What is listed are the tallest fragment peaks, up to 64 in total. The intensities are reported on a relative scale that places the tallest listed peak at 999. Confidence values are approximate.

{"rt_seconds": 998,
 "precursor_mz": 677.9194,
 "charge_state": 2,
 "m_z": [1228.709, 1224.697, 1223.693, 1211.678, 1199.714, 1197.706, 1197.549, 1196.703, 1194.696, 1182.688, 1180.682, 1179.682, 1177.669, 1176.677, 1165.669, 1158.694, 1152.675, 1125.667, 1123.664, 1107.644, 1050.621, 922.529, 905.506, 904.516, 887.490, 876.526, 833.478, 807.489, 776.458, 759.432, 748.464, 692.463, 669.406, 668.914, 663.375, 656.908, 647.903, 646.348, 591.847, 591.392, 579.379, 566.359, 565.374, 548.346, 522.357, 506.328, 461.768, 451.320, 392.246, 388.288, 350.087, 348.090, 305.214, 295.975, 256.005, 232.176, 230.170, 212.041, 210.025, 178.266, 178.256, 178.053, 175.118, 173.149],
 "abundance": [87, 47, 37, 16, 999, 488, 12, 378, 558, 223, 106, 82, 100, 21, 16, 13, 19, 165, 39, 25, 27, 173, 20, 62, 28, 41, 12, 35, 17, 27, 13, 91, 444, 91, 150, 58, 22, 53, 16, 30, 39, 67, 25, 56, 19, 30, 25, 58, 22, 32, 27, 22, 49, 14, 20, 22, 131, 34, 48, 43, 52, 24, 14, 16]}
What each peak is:
intact tag 305.21
b1 392.25
y1 451.32
y2 522.36
b2 548.35
y3 579.38
b3-NH3 646.35
b3 663.38
precursor-H2O++ 668.91
precursor-NH3++ 669.41
y4 692.46
a4 748.46
b4-NH3 759.43
b4 776.46
y5 807.49
b5 833.48
a6 876.53
b6-NH3 887.49
b6 904.52
Proposed sequence: [TMTpro]-SRDIGAK[TMTpro]
Match confidence: 0.99
PTMs: a TMTpro tag on the N-terminus and a TMTpro tag on K7
Elemental formula: C46[13C]14H105N13[15N]4O17
Intensity explained: 23%
Precursor neutral mass: 1353.824 Da
Residues the ladder does not order: none

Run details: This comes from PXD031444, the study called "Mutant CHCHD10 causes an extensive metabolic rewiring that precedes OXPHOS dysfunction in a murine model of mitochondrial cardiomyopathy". Sample origin: Mus musculus. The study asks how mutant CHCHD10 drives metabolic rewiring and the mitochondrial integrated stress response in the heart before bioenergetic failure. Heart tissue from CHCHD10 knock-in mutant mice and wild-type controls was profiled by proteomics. Experimental condition: material: heart. Proteolysis: trypsin. The instrument in this experiment was Orbitrap Fusion Lumos; ions were fragmented by HCD.